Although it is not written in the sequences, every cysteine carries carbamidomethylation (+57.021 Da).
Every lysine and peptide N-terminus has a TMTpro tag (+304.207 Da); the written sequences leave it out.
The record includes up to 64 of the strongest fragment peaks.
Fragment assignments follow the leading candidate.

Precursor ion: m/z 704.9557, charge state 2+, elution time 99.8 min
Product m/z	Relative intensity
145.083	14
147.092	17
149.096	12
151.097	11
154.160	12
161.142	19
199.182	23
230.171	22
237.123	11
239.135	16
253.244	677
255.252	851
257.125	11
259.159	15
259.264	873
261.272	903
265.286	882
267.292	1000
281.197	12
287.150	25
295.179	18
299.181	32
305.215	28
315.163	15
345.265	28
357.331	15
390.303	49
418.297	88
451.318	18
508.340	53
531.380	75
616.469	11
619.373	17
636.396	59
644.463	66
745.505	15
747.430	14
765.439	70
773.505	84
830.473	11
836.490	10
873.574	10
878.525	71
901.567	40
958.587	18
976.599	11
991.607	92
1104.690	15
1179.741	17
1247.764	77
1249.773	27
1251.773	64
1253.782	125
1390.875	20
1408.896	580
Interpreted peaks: 451.318 y1, 508.340 y2, 636.396 y3, 765.439 y4, 878.525 y5, 991.607 y6, 418.297 b1, 531.380 b2, 644.463 b3, 773.505 b4, 901.567 b5, 958.587 b6, 619.373 y3-NH3, 747.430 y4-H2O, 390.303 a1, 616.469 a3, 873.574 a5, 1408.896 p, 305.215 whole tag
Interpretation: ILLEQGK
Match probability: 0.75
Alternatives: LLLEQGK (confidence 0.10)
These differ only by I and L, which have the same mass.

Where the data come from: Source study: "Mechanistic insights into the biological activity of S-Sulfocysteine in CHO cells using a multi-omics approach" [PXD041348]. Taxonomy: Cricetulus griseus. Sample conditions: run type: fraction series; strain: CHO-K1 GS; material: cells; extract: tryptic peptides, high pH reversed-phase fraction; fraction: fraction 3. The digesting enzyme was trypsin. Analysis was carried out on timsTOF Pro.